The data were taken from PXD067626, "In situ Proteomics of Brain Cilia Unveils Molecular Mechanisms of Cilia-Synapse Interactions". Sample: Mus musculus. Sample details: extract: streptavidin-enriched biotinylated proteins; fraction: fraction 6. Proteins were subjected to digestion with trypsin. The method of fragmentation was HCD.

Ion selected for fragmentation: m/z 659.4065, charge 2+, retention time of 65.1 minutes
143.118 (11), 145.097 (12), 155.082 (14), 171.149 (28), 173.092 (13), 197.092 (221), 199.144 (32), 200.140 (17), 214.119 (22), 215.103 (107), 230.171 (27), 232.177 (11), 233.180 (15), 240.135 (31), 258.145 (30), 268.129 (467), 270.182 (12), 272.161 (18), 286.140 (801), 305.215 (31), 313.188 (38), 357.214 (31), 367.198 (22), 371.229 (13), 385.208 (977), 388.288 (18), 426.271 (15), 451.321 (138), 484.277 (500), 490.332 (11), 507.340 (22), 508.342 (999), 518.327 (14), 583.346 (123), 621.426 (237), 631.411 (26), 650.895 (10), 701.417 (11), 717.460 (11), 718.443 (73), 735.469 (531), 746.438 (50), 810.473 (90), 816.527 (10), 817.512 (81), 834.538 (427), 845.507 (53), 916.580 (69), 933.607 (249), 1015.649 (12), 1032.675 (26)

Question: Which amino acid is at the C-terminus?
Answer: Lysine [K].

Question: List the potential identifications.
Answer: [Acetyl]-ATAVVVNIGK[TMTpro]
Posterior probability: 99%

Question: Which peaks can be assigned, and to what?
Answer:
451.321 → y1 +K[TMTpro]
508.342 → y2 +G
621.426 → y3 +I
735.469 → y4 +N
834.538 → y5 +V
933.607 → y6 +V
1032.675 → y7 +V
215.103 → b2 +[Acetyl]-AT
286.140 → b3 +A
385.208 → b4 +V
484.277 → b5 +V
583.346 → b6 +V
810.473 → b8 +NI
490.332 → y2-H2O
717.460 → y4-H2O
718.443 → y4-NH3
817.512 → y5-NH3
916.580 → y6-NH3
1015.649 → y7-NH3
197.092 → b2-H2O
268.129 → b3-H2O
367.198 → b4-H2O
258.145 → a3
357.214 → a4
650.895 → p-NH3 2+
145.097 → int(TA-CO)
155.082 → int(TA-H2O)
171.149 → int(VV-CO)
173.092 → int(TA)
199.144 → int(VV)
214.119 → int(VN)
270.182 → int(AVV)
272.161 → int(TAV)
313.188 → int(VVN)
371.229 → int(TAVV)
426.271 → int(VVNI)
305.215 → intact tag